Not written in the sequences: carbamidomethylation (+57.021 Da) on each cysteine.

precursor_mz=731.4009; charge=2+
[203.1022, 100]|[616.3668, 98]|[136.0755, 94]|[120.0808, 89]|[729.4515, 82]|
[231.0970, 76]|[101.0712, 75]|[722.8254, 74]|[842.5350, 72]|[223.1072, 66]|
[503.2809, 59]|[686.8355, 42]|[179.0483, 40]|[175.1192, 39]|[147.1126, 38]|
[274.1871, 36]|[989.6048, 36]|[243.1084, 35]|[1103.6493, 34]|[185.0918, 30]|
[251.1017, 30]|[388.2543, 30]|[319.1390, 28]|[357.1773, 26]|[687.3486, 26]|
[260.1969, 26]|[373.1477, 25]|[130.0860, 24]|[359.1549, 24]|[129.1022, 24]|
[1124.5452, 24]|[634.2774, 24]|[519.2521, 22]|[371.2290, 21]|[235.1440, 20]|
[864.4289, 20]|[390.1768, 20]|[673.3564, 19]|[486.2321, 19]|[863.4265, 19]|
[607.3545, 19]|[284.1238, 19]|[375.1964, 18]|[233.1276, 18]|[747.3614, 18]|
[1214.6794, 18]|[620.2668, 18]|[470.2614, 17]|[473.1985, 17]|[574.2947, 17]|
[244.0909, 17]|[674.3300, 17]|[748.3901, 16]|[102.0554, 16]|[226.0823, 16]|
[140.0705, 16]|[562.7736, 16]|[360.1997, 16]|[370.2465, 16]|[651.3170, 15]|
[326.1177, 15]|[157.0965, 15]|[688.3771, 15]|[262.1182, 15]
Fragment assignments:
| m/z | ion |
|---|---|
| 147.11 | y1 |
| 260.20 | y2 |
| 388.25 | y3 |
| 503.28 | y4 |
| 616.37 | y5 |
| 729.45 | y6 |
| 842.54 | y7 |
| 989.60 | y8 |
| 1103.65 | y9 |
| 231.10 | b2 |
| 359.15 | b3 |
| 473.20 | b4 |
| 620.27 | b5 |
| 129.10 | y1-H2O |
| 130.09 | y1-NH3 |
| 370.25 | y3-H2O |
| 371.23 | y3-NH3 |
| 1214.68 | y10-NH3 |
| 607.35 | y10-H2O++ |
| 203.10 | a2 |
| 243.11 | int QN |
| 244.09 | int DQ |
| 262.12 | int NF |
| 357.18 | int LDQ |
| 390.18 | int QNF |
| 470.26 | int ILDQ |
| 101.07 | imm Q |
| 102.06 | imm E |
| 120.08 | imm F |
Proposed sequence: TEQNFLILDQLK, 99%
PTMs: none; Calculated mass: 1460.7875 Da; Precursor mass error: -0.2 ppm; Matched intensity: 55%; Cleavages seen: 10 of 11; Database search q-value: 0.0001; Measured neutral mass: 1460.787 Da; Residues whose order the peaks leave open: T1-E2

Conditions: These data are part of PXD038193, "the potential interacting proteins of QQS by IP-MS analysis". Source species: Arabidopsis thaliana. Sample details: material: anthers; time: flower stage 12-15; genotype: wild type; extract: anti-FLAG immunoprecipitation. Protease for the digest: trypsin. Tandem mass spectra were obtained on LTQ by means of HCD fragmentation.